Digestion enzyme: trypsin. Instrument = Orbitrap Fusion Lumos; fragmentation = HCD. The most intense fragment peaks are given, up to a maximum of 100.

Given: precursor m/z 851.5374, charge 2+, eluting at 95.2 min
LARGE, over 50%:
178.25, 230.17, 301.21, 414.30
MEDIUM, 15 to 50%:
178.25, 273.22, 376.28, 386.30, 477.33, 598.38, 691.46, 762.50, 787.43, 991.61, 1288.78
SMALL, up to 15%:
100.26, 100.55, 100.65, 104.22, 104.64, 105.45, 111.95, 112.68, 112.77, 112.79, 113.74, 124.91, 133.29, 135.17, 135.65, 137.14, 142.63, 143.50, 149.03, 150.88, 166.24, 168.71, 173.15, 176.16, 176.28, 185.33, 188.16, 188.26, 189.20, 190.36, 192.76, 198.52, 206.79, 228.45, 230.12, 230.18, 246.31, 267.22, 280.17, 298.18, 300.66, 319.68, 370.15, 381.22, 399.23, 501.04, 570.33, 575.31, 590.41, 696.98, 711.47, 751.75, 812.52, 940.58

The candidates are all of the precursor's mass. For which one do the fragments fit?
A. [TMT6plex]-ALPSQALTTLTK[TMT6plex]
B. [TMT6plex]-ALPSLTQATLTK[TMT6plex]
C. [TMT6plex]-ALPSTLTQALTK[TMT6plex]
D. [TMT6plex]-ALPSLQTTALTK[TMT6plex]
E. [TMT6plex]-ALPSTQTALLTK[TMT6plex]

Pick B, [TMT6plex]-ALPSLTQATLTK[TMT6plex]. Count the b and y ions that match: 8 for A, 13 for B, 8 for C, 11 for D and 7 for E.

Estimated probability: 99%
Interpreted peaks:
* 230.12 = int. TQ
* 230.17 = intact tag
* 273.22 = a1
* 280.17 = int. LPS-H2O
* 298.18 = int. LPS
* 301.21 = b1
* 376.28 = y1
* 386.30 = a2
* 399.23 = int. PSLT
* 414.30 = b2
* 477.33 = y2
* 590.41 = y3
* 598.38 = b4
* 691.46 = y4
* 711.47 = b5
* 762.50 = y5
* 812.52 = b6
* 940.58 = b7
* 991.61 = y7
* 1288.78 = y10